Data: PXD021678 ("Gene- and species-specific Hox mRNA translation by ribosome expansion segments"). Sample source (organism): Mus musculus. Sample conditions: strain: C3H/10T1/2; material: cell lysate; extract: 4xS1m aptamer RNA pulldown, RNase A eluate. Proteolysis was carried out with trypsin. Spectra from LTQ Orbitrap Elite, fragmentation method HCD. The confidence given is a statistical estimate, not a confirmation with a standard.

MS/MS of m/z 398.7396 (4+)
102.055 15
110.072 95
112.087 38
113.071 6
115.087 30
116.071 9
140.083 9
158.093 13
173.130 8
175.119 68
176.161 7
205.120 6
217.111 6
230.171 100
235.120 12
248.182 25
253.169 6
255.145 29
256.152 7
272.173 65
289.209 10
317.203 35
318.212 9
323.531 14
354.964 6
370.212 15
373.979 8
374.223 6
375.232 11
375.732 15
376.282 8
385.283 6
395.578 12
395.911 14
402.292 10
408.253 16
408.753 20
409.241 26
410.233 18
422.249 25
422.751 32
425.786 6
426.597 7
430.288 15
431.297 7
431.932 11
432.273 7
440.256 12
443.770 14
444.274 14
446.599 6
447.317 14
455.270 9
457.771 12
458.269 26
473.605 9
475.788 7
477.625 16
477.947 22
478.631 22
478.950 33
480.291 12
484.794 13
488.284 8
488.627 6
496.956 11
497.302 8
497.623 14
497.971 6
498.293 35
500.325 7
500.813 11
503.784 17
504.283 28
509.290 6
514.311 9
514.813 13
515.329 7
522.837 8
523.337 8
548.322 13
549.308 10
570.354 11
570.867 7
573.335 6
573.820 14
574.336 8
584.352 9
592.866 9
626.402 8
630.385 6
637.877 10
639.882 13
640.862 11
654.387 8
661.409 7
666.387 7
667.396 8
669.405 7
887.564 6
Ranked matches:
- (+229.16)-SLRGAEALRHPR, probability 99%
Precursor error: +1.5 ppm
Intensity explained: 37%
Bond coverage: 9 of 11
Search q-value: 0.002
Precursor neutral mass: 1590.929 Da
Order not shown by the fragments: G4-E6
Identified fragments: 102.055 is imm(E); 110.072 is imm(H); 112.087 is imm(R-NH3); 158.093 is y1-NH3; 175.119 is y1; 205.120 is y3(2+); 230.171 is whole tag; 255.145 is y2-NH3; 272.173 is y2; 289.209 is a1; 317.203 is b1; 375.232 is y6(2+); 402.292 is a2; 422.249 is b6(2+); 430.288 is b2; 457.771 is b7(2+); 503.784 is y9(2+); 514.311 is b8(2+)